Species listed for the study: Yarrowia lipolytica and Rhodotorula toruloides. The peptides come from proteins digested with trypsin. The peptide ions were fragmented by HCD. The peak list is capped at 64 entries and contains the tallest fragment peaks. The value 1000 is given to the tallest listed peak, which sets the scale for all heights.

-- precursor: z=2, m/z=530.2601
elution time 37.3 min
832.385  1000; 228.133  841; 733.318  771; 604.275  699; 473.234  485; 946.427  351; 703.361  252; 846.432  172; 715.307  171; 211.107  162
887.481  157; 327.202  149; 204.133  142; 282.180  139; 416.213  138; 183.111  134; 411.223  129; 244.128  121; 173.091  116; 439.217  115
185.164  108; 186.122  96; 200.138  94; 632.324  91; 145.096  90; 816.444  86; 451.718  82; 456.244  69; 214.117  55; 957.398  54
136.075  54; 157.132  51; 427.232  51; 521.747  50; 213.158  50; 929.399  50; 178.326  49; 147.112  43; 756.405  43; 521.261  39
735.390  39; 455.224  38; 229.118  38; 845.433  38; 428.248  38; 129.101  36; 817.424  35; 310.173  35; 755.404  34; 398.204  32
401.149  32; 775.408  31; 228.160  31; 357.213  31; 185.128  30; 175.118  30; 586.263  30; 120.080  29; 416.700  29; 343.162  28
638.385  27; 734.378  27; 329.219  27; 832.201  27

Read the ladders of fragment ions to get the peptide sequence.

The precursor at m/z 530.2601 with charge 2+ has a neutral mass of 1058.506 Da.

y ladder, read from the C-terminal end, beginning with water plus a proton (19.018):
y1 147.112: +128.094 = K
y2 204.133: +57.021 = G
y4 416.213: +212.080 = a gap that may be D + P (this step gives no order)
y5 473.234: +57.021 = G
y6 604.275: +131.041 = M
y7 733.318: +129.043 = E
y8 832.385: +99.067 = V
y9 946.427: +114.042 = N
End of the y ladder to MH+: 113.09 = L/I

b ions: N-terminus first, starting mass one proton (1.007):
b2 228.133: +227.126 = a gap that may be A + R, or L/I + N, or Q + V (this step gives no order)
b3 327.202: +99.069 = V
b4 456.244: +129.042 = E

These steps get as far as LNVEMG(212.080 Da)GK, leaving the gaps open. Leu and Ile weigh the same, so both are written L.

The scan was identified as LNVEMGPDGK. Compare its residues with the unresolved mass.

212.080 Da is PD, whose residues add up to 212.080.
The whole peptide comes to 1058.507 Da, against 1058.506 measured.

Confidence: confident
Interpreted peaks: y1 +K = 147.112, y2 +G = 204.133, y4 +PD = 416.213, y5 +G = 473.234, y6 +M = 604.275, y7 +E = 733.318, y8 +V = 832.385, y8++ = 416.700, y9 +N = 946.427, b2 +LN = 228.133, b3 +V = 327.202, b4 +E = 456.244, y1-H2O = 129.101, y2-H2O = 186.122, y4-H2O = 398.204, y5-H2O = 455.224, y6-H2O = 586.263, y7-H2O = 715.307, y9-NH3 = 929.399, b2-NH3 = 211.107, b3-NH3 = 310.173, b4-NH3 = 439.217, a2 = 200.138, precursor-NH3++ = 521.747, internal NV = 214.117, internal VE = 229.118, internal NVE = 343.162, internal MGPD = 401.149
Likely co-fragmented peptide: TAAIAGDLEAK, charge 2, m/z 530.29; its peaks: b2 = 173.091, b3 = 244.128, b4 = 357.213, b5 = 428.248, y6 = 632.324, y7 = 703.361, y8 = 816.444, y9 = 887.481